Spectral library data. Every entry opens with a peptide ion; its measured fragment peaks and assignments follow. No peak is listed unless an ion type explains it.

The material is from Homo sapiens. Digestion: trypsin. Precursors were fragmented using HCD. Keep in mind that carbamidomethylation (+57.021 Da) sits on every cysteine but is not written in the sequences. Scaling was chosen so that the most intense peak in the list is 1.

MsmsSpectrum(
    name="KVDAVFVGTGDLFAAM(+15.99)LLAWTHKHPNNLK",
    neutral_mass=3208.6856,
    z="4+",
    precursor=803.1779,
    mass=[120.081, 129.102, 147.113, 298.213, 513.303, 585.341, 660.373, 670.026, 673.354, 729.907, 759.439, 786.442, 799.424, 859.959, 863.484, 895.479, 930.997, 956.516, 972.537, 1004.538, 1061.576, 1089.555, 1202.651, 1275.660],
    ab=[1.000, 0.964, 0.168, 0.761, 0.183, 0.217, 0.253, 0.139, 0.191, 0.182, 0.182, 0.145, 0.172, 0.447, 0.186, 0.611, 0.780, 0.178, 0.184, 0.791, 0.144, 0.217, 0.282, 0.158],
    assignment=["immonium F", "y1-H2O", "y1", "LLA internal", "b5", "y5", "b6", "y17 3+", "y11 2+", "y12 2+", "b7", "y13 2+", "b8-NH3", "y14 2+", "y15-CH4SO 2+", "y15 2+", "y16 2+", "y26 3+", "y17-CH4SO 2+", "y17 2+", "b20 2+", "b11", "b12", "y23 2+"]
)
Confidence in the match: very high